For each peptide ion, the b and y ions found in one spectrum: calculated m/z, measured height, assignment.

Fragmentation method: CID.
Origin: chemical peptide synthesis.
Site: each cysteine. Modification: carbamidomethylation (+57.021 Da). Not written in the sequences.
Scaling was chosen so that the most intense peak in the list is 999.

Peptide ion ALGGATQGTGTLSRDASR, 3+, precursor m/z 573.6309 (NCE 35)
mz[675.342] = 999 y13^2
mz[560.789] = 555 y11^2
mz[739.371] = 498 y15^2
mz[710.861] = 343 y14^2
mz[624.818] = 244 y12^2
mz[185.128] = 183 b2
mz[370.208] = 124 b5
mz[532.278] = 100 y10^2
mz[481.754] = 99 y9^2
mz[453.244] = 74 y8^2
mz[772.887] = 61 b17^2
mz[599.315] = 53 b7
mz[757.384] = 48 b9
mz[471.256] = 47 b6
mz[729.371] = 41 b16^2
mz[242.150] = 38 b3
mz[402.720] = 33 y7^2
mz[333.188] = 31 y3
mz[693.852] = 25 b15^2
mz[814.405] = 23 b10
mz[691.348] = 22 y6
mz[656.336] = 21 b8
mz[299.171] = 19 b4
mz[448.215] = 15 y4
mz[346.178] = 14 y6^2
mz[804.432] = 14 y7
mz[175.119] = 13 y1
mz[604.316] = 12 y5
mz[636.339] = 8 b14^2
mz[224.611] = 7 y4^2
mz[262.151] = 5 y2
mz[1028.537] = 5 b12
mz[962.501] = 4 y9
mz[905.480] = 2 y8
mz[1120.571] = 1 y11
mz[1248.629] = 1 y12
mz[1063.549] = 1 y10
mz[167.098] = 1 y3^2

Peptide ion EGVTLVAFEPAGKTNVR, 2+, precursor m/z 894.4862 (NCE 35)
mz[842.484] = 999 y8
mz[1189.632] = 893 y11
mz[1118.595] = 602 y10
mz[971.527] = 418 y9
mz[1288.701] = 315 y12
mz[751.920] = 124 y14^2
mz[829.965] = 88 y16^2
mz[674.394] = 80 y6
mz[644.854] = 79 y12^2
mz[701.396] = 69 y13^2
mz[946.488] = 69 b9
mz[489.278] = 52 y4
mz[817.445] = 50 b8
mz[500.271] = 48 b5
mz[1401.785] = 47 y13
mz[670.377] = 46 b7
mz[599.340] = 42 b6
mz[801.454] = 35 y15^2
mz[745.432] = 31 y7
mz[595.320] = 27 y11^2
mz[1613.853] = 24 b16
mz[617.373] = 23 y5
mz[1171.599] = 21 b12
mz[1502.833] = 16 y14
mz[388.230] = 14 y3
mz[559.801] = 13 y10^2
mz[1514.785] = 12 b15
mz[1299.694] = 11 b13
mz[387.187] = 11 b4
mz[486.267] = 10 y9^2
mz[1114.578] = 9 b11
mz[421.746] = 8 y8^2
mz[807.430] = 7 b16^2
mz[1400.742] = 6 b14
mz[1043.541] = 5 b10
mz[286.140] = 5 b3
mz[274.187] = 3 y2
mz[650.351] = 3 b13^2
mz[1658.922] = 1 y16
mz[1601.901] = 1 y15

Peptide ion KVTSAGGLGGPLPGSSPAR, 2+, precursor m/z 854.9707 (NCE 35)
mz[671.347] = 999 y7
mz[995.527] = 887 y11
mz[1222.654] = 488 y14
mz[1038.594] = 488 b12
mz[938.505] = 363 y10
mz[881.484] = 324 y9
mz[714.414] = 276 b8
mz[1165.632] = 210 y13
mz[1108.611] = 162 y12
mz[828.457] = 150 b10
mz[1380.723] = 144 y16
mz[771.436] = 137 b9
mz[1293.691] = 137 y15
mz[1481.771] = 126 y17
mz[741.389] = 106 y17^2
mz[487.287] = 102 b5
mz[790.923] = 95 y18^2
mz[343.209] = 55 y3
mz[1366.733] = 53 b16
mz[1279.700] = 51 b15
mz[601.330] = 50 b7
mz[430.241] = 50 y4
mz[583.320] = 48 y13^2
mz[544.309] = 46 b6
mz[574.294] = 45 y6
mz[1580.839] = 31 y18
mz[1135.647] = 31 b13
mz[1534.822] = 31 b18
mz[329.218] = 30 b3
mz[784.431] = 29 y8
mz[517.273] = 28 y5
mz[1192.668] = 27 b14
mz[690.865] = 27 y16^2
mz[647.349] = 24 y15^2
mz[386.222] = 23 b9^2
mz[767.915] = 21 b18^2
mz[1463.785] = 19 b17
mz[568.327] = 18 b13^2
mz[416.250] = 17 b4
mz[925.510] = 14 b11
mz[498.267] = 14 y11^2
mz[640.354] = 11 b15^2
mz[441.246] = 10 y9^2
mz[683.870] = 7 b16^2
mz[519.801] = 6 b12^2
mz[463.259] = 5 b11^2
mz[246.156] = 1 y2

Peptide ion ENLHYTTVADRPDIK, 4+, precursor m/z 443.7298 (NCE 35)
mz[407.725] = 999 y7^2
mz[507.783] = 958 y9^2
mz[457.259] = 577 y8^2
mz[260.197] = 447 y2
mz[504.907] = 385 b13^3
mz[472.581] = 355 y12^3
mz[305.175] = 299 y8^3
mz[338.857] = 230 y9^3
mz[510.275] = 222 y13^3
mz[357.177] = 83 b3
mz[434.214] = 72 b11^3
mz[426.894] = 72 y11^3
mz[372.206] = 69 y6^2
mz[372.540] = 69 y10^3
mz[558.306] = 63 y10^2
mz[272.152] = 50 y7^3
mz[479.735] = 38 b8^2
mz[375.224] = 27 y3
mz[147.113] = 22 y1
mz[314.692] = 21 y5^2
mz[430.201] = 21 b7^2
mz[515.254] = 17 b9^2
mz[494.236] = 12 b4
mz[756.857] = 11 b13^2
mz[859.394] = 10 b7
mz[379.677] = 10 b6^2
mz[244.093] = 9 b2
mz[329.153] = 8 b5^2
mz[628.378] = 8 y5
mz[542.602] = 8 b14^3
mz[247.622] = 6 b4^2
mz[572.767] = 6 b10^2
mz[814.442] = 3 y7
mz[958.463] = 3 b8
mz[758.347] = 2 b6
mz[743.405] = 2 y6
mz[699.344] = 1 b12^2
mz[813.400] = 1 b14^2
mz[210.131] = 1 y5^3
mz[1029.500] = 1 b9
mz[708.367] = 1 y12^2

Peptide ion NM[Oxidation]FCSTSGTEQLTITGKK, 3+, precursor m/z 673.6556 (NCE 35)
mz[879.441] = 999 y16^2
mz[805.906] = 448 y15^2
mz[656.217] = 350 b5
mz[725.891] = 249 y14^2
mz[647.409] = 121 y6
mz[262.086] = 91 b2
mz[588.335] = 78 y11^2
mz[631.851] = 64 y12^2
mz[546.361] = 56 y5
mz[409.154] = 40 b3
mz[1118.642] = 39 y10
mz[569.185] = 38 b4
mz[682.375] = 36 y13^2
mz[888.551] = 33 y8
mz[509.301] = 31 y9^2
mz[952.958] = 25 y17^2
mz[760.493] = 22 y7
mz[433.277] = 15 y4
mz[1131.408] = 12 b10
mz[936.927] = 9 b17^2
mz[901.318] = 9 b8
mz[1017.594] = 9 y9
mz[757.264] = 9 b6
mz[844.296] = 9 b7
mz[332.229] = 8 y3
mz[1175.663] = 8 y11
mz[275.208] = 7 y2
mz[324.208] = 6 y6^2
mz[1259.467] = 4 b11
mz[217.142] = 3 y4^2
mz[1262.695] = 3 y12
mz[1473.599] = 1 b13
mz[1372.551] = 1 b12

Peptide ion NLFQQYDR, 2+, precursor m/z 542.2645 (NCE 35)
mz[856.395] = 999 y6
mz[709.326] = 454 y5
mz[375.203] = 246 b3
mz[228.134] = 199 b2
mz[581.268] = 186 y4
mz[428.701] = 157 y6^2
mz[453.209] = 120 y3
mz[485.243] = 93 y7^2
mz[503.261] = 60 b4
mz[290.146] = 48 y2
mz[631.320] = 43 b5
mz[909.410] = 37 b7
mz[794.383] = 30 b6
mz[175.119] = 20 y1
mz[355.167] = 9 y5^2
mz[291.138] = 4 y4^2
mz[969.479] = 3 y7

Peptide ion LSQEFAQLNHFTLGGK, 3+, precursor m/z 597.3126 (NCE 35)
mz[731.378] = 999 y13^2
mz[666.857] = 635 y12^2
mz[838.923] = 635 y15^2
mz[557.804] = 168 y10^2
mz[493.775] = 148 y9^2
mz[793.902] = 103 b14^2
mz[584.791] = 86 b10^2
mz[458.225] = 81 b4
mz[201.123] = 76 b2
mz[437.233] = 71 y8^2
mz[658.325] = 48 b11^2
mz[759.415] = 37 y7
mz[622.356] = 37 y6
mz[873.458] = 31 y8
mz[329.182] = 30 b3
mz[676.330] = 25 b6
mz[822.412] = 25 b15^2
mz[605.293] = 25 b5
mz[986.542] = 24 y9
mz[804.389] = 22 b7
mz[475.287] = 21 y5
mz[374.240] = 20 y4
mz[261.156] = 18 y3
mz[380.211] = 17 y7^2
mz[765.391] = 16 b13^2
mz[593.322] = 9 y11^2
mz[917.473] = 8 b8
mz[708.849] = 5 b12^2
mz[1315.643] = 5 b11
mz[1114.600] = 3 y10
mz[204.134] = 2 y2
mz[1185.637] = 2 y11
mz[1031.516] = 2 b9
mz[238.147] = 1 y5^2
mz[1416.691] = 1 b12

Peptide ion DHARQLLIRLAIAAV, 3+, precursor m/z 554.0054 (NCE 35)
mz[771.965] = 999 b14^2
mz[736.446] = 520 b13^2
mz[700.928] = 230 b12^2
mz[772.991] = 166 y14^2
mz[644.386] = 121 b11^2
mz[189.123] = 23 y2
mz[417.733] = 19 b7^2
mz[373.245] = 18 y4
mz[260.160] = 15 y3
mz[704.462] = 12 y13^2
mz[474.275] = 10 b8^2
mz[361.191] = 8 b6^2
mz[713.467] = 5 y7
mz[826.551] = 5 y8
mz[608.867] = 5 b10^2
mz[480.231] = 4 b4
mz[668.943] = 3 y12^2
mz[253.093] = 3 b2
mz[444.282] = 3 y5
mz[721.374] = 2 b6
mz[939.635] = 2 y9
mz[470.321] = 2 y9^2
mz[324.130] = 2 b3
mz[834.458] = 1 b7
mz[304.649] = 1 b5^2
mz[357.237] = 1 y7^2
mz[947.542] = 1 b8
mz[1052.719] = 1 y10
mz[557.366] = 1 y6
mz[1216.727] = 1 b10

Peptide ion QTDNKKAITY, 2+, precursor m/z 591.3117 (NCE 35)
mz[283.129] = 999 y2
mz[899.495] = 555 b8
mz[500.775] = 503 b9^2
mz[419.245] = 340 y7^2
mz[527.282] = 226 y9^2
mz[952.510] = 210 y8
mz[837.483] = 200 y7
mz[476.759] = 162 y8^2
mz[182.081] = 153 y1
mz[450.251] = 143 b8^2
mz[595.345] = 121 y5
mz[396.213] = 111 y3
mz[459.183] = 86 b4
mz[723.440] = 81 y6
mz[230.114] = 74 b2
mz[786.410] = 68 b7
mz[467.250] = 51 y4
mz[715.373] = 50 b6
mz[345.140] = 49 b3
mz[358.190] = 18 b6^2
mz[1000.542] = 16 b9
mz[1053.557] = 16 y9
mz[362.224] = 7 y6^2

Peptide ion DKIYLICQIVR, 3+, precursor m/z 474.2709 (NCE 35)
mz[338.184] = 999 y5^2
mz[675.361] = 832 y5
mz[633.361] = 786 b5
mz[453.741] = 680 b7^2
mz[515.330] = 603 y4
mz[373.726] = 544 b6^2
mz[746.445] = 486 b6
mz[394.726] = 449 y6^2
mz[451.268] = 368 y7^2
mz[274.187] = 339 y2
mz[574.313] = 321 b9^2
mz[623.847] = 299 b10^2
mz[387.271] = 295 y3
mz[520.277] = 216 b4
mz[357.213] = 201 b3
mz[517.771] = 174 b8^2
mz[589.342] = 161 y9^2
mz[175.119] = 125 y1
mz[532.800] = 112 y8^2
mz[244.129] = 61 b2
mz[317.184] = 58 b5^2
mz[788.445] = 52 y6
mz[258.169] = 49 y4^2
mz[906.475] = 32 b7
mz[1034.534] = 30 b8
mz[194.139] = 12 y3^2
mz[653.389] = 10 y10^2
mz[901.529] = 4 y7
mz[1147.618] = 3 b9
mz[179.110] = 1 b3^2

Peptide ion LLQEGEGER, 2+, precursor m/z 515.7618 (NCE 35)
mz[804.348] = 999 y7
mz[402.678] = 976 y7^2
mz[676.290] = 739 y6
mz[547.247] = 634 y5
mz[361.183] = 337 y3
mz[227.175] = 309 b2
mz[484.277] = 280 b4
mz[355.234] = 234 b3
mz[459.220] = 193 y8^2
mz[490.226] = 97 y4
mz[670.341] = 84 b6
mz[175.119] = 55 y1
mz[856.405] = 53 b8
mz[917.432] = 42 y8
mz[304.162] = 39 y2
mz[541.298] = 38 b5
mz[727.362] = 21 b7
mz[245.616] = 10 y4^2
mz[274.127] = 7 y5^2

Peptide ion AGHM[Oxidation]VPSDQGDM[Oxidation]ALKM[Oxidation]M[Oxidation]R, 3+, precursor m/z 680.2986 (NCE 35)
mz[764.334] = 999 y13^2
mz[813.868] = 382 y14^2
mz[887.386] = 378 y15^2
mz[512.229] = 311 b5
mz[614.778] = 169 y10^2
mz[413.160] = 128 b4
mz[672.291] = 125 y11^2
mz[811.340] = 112 b8
mz[266.125] = 106 b3
mz[1100.490] = 90 y9
mz[464.724] = 68 y7^2
mz[469.190] = 45 y3
mz[665.264] = 44 b13^2
mz[1111.447] = 44 b11
mz[597.285] = 42 y4
mz[550.748] = 38 y9^2
mz[710.369] = 31 y5
mz[522.238] = 28 y8^2
mz[355.688] = 22 y5^2
mz[928.441] = 22 y7
mz[629.745] = 21 b12^2
mz[556.227] = 19 b11^2
mz[715.807] = 18 y12^2
mz[721.806] = 17 b14^2
mz[932.888] = 16 b17^2
mz[939.399] = 15 b9
mz[391.207] = 14 y6^2
mz[609.281] = 14 b6
mz[781.406] = 13 y6
mz[1043.468] = 13 y8
mz[859.371] = 13 b16^2
mz[470.203] = 12 b9^2
mz[322.154] = 12 y2
mz[955.915] = 11 y16^2
mz[299.146] = 9 y4^2
mz[498.714] = 9 b10^2
mz[984.426] = 8 y17^2
mz[406.174] = 8 b8^2
mz[1442.604] = 7 b14
mz[1258.483] = 7 b12
mz[996.420] = 6 b10
mz[696.313] = 6 b7
mz[1228.548] = 3 y10
mz[1527.660] = 3 y13
mz[256.618] = 3 b5^2
mz[235.099] = 2 y3^2
mz[305.144] = 2 b6^2
mz[1570.699] = 2 b15
mz[1343.575] = 1 y11

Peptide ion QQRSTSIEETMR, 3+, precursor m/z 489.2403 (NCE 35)
mz[483.732] = 999 y8^2
mz[665.292] = 157 y5
mz[536.250] = 105 y4
mz[407.207] = 61 y3
mz[465.736] = 51 b8^2
mz[389.692] = 42 y6^2
mz[605.298] = 40 y10^2
mz[401.214] = 35 b7^2
mz[306.159] = 24 y2
mz[175.119] = 22 y1
mz[601.305] = 19 b5
mz[530.257] = 18 b9^2
mz[778.376] = 18 y6
mz[688.337] = 17 b6
mz[669.328] = 16 y11^2
mz[344.672] = 14 b6^2
mz[580.781] = 13 b10^2
mz[333.150] = 13 y5^2
mz[433.208] = 12 y7^2
mz[865.408] = 12 y7
mz[801.421] = 10 b7
mz[250.632] = 10 b4^2
mz[646.301] = 9 b11^2
mz[301.156] = 9 b5^2
mz[204.107] = 5 y3^2
mz[268.628] = 4 y4^2
mz[207.116] = 4 b3^2
mz[257.124] = 3 b2
mz[527.248] = 3 y9^2
mz[500.258] = 2 b4
mz[930.464] = 2 b8
mz[413.226] = 1 b3
mz[966.456] = 1 y8
mz[1059.506] = 1 b9
mz[1053.488] = 1 y9